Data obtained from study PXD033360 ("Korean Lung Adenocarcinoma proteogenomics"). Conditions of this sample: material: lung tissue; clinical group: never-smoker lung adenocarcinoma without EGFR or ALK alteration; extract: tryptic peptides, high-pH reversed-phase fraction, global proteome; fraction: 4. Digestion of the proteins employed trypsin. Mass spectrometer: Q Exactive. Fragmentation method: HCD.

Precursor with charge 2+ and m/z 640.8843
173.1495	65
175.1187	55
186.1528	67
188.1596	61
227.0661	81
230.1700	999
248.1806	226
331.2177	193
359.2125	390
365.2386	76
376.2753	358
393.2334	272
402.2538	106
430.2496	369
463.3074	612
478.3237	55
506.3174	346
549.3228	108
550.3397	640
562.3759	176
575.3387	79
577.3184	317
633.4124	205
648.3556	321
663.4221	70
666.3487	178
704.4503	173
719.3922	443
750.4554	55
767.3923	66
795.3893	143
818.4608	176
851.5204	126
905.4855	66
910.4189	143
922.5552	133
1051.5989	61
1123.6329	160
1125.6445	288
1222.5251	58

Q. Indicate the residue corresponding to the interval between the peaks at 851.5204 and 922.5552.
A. The residue mass of alanine (A) is 71.0371, which matches the gap of 71.0348.

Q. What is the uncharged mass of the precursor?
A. 1279.754 Da, the result of (m/z minus 1.00728) times 2.

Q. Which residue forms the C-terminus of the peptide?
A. The residue is lysine (K).

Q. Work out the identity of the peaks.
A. 230.1700 = whole tag, 331.2177 = a1, 359.2125 = b1, 376.2753 = y1, 402.2538 = a2, 430.2496 = b2, 463.3074 = y2, 549.3228 = a3, 562.3759 = y3, 577.3184 = b3, 633.4124 = y4, 648.3556 = b4, 704.4503 = y5, 719.3922 = b5, 818.4608 = b6, 851.5204 = y6, 905.4855 = b7, 922.5552 = y7

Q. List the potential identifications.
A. (tmt)-EAFAAVSK(tmt)
Probability correct: 99%
Not ruled out: -

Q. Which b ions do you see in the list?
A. b1, b2, b3, b4, b5, b6 and b7.

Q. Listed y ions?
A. y1, y2, y3, y4, y5, y6 and y7.

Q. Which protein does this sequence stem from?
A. Carboxypeptidase B2 (CPB2, Q96IY4), residues 407 to 414.

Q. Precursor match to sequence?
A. A theoretical m/z of 640.8844 puts the error at -0.1 ppm.